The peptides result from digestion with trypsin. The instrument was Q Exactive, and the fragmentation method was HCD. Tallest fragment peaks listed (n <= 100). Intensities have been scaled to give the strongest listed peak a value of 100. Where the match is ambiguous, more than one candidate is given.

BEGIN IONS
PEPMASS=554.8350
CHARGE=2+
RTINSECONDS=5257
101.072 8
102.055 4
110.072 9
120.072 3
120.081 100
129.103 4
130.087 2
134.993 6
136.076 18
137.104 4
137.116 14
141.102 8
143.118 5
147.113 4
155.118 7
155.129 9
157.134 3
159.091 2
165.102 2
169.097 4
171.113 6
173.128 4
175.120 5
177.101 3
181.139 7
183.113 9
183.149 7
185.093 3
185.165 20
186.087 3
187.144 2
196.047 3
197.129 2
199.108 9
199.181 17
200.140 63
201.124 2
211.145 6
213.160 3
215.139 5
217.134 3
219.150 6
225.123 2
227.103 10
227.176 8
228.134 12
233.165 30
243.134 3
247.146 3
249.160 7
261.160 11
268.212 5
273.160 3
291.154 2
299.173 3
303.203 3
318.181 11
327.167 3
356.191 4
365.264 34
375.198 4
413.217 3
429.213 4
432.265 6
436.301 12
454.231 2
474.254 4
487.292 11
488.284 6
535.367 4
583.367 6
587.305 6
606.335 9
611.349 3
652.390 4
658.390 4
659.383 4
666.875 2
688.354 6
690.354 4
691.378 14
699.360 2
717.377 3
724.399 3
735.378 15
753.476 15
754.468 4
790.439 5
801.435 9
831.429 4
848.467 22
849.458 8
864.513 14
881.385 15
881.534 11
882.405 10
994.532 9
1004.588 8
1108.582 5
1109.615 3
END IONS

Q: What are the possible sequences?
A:
1. NIQGLFAPLK(+8) [confident]

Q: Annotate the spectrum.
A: Q immonium at 101.072; F immonium at 120.081; y(1)-H2O at 137.116; y(1) at 155.129; a(2) at 200.140; b(2) at 228.134; y(2) at 268.212; internal-IQG at 299.173; internal-GLF at 318.181; b(3) at 356.191; y(3) at 365.264; b(4) at 413.217; y(4) at 436.301; y(5) at 583.367; y(7) at 753.476; y(8)-NH3 at 864.513; y(8) at 881.534